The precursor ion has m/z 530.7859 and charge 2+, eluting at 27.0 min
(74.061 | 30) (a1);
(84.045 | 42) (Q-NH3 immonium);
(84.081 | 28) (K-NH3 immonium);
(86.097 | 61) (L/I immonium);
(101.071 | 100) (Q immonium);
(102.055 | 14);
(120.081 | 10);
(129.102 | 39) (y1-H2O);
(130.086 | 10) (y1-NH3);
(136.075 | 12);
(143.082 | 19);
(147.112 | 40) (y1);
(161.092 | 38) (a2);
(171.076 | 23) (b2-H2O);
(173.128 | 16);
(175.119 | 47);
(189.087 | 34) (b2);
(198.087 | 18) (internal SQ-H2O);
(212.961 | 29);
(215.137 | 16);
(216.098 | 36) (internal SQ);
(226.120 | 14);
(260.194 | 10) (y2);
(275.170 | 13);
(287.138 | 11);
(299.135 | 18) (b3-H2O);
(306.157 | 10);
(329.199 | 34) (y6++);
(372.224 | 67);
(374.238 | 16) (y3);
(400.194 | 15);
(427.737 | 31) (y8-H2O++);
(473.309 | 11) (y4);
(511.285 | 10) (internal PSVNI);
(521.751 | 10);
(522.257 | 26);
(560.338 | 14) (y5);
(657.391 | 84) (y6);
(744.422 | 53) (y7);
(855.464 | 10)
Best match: TSQSPSVNIK
Estimated probability: 0.99
Alternatives: none in contention
PTMs: none | Calculated mass: 1059.5560 Da | Error: +1.1 ppm | Explained intensity: 70% | Protein: Monocarboxylate transporter 2 (SLC16A7, Q2EF45) | Location: 452-461 | Residues the ladder does not order: T1-S2

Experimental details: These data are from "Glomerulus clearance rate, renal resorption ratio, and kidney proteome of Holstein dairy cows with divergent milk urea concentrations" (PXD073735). The sample was taken from Bos taurus. Experimental condition: strain: German Holstein; material: kidney cortex and medulla; medium: total mixed ration, 15% crude protein. The peptides result from digestion with trypsin. These spectra were measured on Q Exactive HF.